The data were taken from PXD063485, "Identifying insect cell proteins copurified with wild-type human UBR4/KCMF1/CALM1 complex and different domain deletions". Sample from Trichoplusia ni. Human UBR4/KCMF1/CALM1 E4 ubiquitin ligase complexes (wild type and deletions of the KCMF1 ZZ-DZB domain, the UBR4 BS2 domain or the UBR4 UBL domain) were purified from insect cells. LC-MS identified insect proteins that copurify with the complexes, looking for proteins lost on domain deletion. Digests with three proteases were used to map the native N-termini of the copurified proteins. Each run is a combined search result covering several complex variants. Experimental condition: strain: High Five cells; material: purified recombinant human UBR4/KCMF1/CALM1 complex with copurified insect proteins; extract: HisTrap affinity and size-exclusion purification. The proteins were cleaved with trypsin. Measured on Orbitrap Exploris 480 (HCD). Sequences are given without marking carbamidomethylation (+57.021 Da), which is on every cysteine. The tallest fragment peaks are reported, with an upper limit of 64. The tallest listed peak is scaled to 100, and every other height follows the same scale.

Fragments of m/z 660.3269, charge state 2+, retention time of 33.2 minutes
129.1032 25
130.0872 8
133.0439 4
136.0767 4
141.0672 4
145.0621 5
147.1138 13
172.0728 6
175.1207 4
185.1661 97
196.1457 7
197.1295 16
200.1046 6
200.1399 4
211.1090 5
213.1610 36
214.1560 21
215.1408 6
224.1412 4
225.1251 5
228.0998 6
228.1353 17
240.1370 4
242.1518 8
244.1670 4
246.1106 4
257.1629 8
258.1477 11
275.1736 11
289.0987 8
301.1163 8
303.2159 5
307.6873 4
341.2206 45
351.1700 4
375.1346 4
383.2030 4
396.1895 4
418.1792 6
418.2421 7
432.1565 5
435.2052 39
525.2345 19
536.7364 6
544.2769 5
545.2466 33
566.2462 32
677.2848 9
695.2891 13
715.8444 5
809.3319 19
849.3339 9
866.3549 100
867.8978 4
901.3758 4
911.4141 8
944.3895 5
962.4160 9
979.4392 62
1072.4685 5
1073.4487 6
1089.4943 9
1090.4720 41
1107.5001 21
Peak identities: [(129.1032, "y1-H2O"), (130.0872, "y1-NH3"), (133.0439, "immonium C(cam)"), (147.1138, "y1"), (172.0728, "int GN"), (185.1661, "a2"), (200.1399, "int VQ-CO"), (213.1610, "b2"), (214.1560, "int QL-CO"), (228.1353, "int VQ"), (242.1518, "int QL"), (257.1629, "y2-H2O"), (258.1477, "y2-NH3"), (275.1736, "y2"), (289.0987, "int CQ"), (301.1163, "int GNE"), (341.2206, "b3"), (375.1346, "int NEM"), (418.1792, "y3-NH3"), (432.1565, "int GNEM"), (435.2052, "y3"), (545.2466, "y9-H2O++"), (566.2462, "y4"), (677.2848, "y5-H2O"), (695.2891, "y5"), (809.3319, "y6"), (849.3339, "y7-NH3"), (866.3549, "y7"), (962.4160, "y8-NH3"), (979.4392, "y8"), (1089.4943, "y9-H2O"), (1090.4720, "y9-NH3"), (1107.5001, "y9")]
Match: LVQLGNEMCQK [0.99]
Modified residues: only the fixed ones
Monoisotopic mass: 1318.6373 Da
Bond coverage: 9 of 10
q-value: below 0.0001
Species: Trichoplusia ni
Measured neutral mass: 1318.639 Da
Order not fixed by the main ion series: L1-V2